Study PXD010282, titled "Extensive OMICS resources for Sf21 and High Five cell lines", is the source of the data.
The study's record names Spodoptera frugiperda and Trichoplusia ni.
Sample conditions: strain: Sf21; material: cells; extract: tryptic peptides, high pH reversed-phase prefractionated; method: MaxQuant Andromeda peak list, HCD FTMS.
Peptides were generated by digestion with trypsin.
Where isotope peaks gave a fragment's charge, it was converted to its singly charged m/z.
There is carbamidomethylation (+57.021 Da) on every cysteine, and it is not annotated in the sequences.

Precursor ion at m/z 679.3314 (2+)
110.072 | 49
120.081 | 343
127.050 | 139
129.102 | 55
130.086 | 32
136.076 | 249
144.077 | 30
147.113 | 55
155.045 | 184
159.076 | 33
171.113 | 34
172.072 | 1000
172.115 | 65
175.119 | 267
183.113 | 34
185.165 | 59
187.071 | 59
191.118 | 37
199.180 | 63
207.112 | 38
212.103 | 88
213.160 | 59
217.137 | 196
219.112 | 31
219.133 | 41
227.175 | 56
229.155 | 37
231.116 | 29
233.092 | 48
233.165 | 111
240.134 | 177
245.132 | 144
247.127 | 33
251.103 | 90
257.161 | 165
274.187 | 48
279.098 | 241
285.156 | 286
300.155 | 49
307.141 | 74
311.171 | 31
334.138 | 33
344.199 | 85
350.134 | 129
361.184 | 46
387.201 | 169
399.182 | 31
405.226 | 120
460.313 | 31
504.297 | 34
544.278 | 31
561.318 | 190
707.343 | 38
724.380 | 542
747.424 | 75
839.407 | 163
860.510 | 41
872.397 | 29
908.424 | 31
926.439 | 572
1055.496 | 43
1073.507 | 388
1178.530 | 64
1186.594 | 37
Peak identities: y1 = 175.119, y2 = 274.187, y3 = 405.226, y4 = 504.297, y5 = 561.318, y6 = 724.380, y7 = 839.407, y8 = 926.439, y9 = 1073.507, y10 = 1186.594, b2 = 172.072, b3 = 285.156, y8-H2O = 908.424, y9-H2O = 1055.496, b2-NH3 = 155.045, a2 = 144.077, a3 = 257.161, VM internal = 231.116, DY-CO internal = 251.103, DY internal = 279.098, FSD internal = 350.134, F immonium = 120.081, Y immonium = 136.076
Possible sequences:
1. GNLFSDYGVMVR (0.99)
PTMs: none; Elemental formula: C60H92N16O18S; Monoisotopic mass: 1356.6496 Da; Mass error: -1.0 ppm; Matched intensity: 67%; Backbone bonds with an ion: 10 of 11; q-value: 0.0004; Source protein: DNA-directed RNA polymerase subunit beta (LOC118270423, A0A9R0DVK6); Protein's organism: Spodoptera frugiperda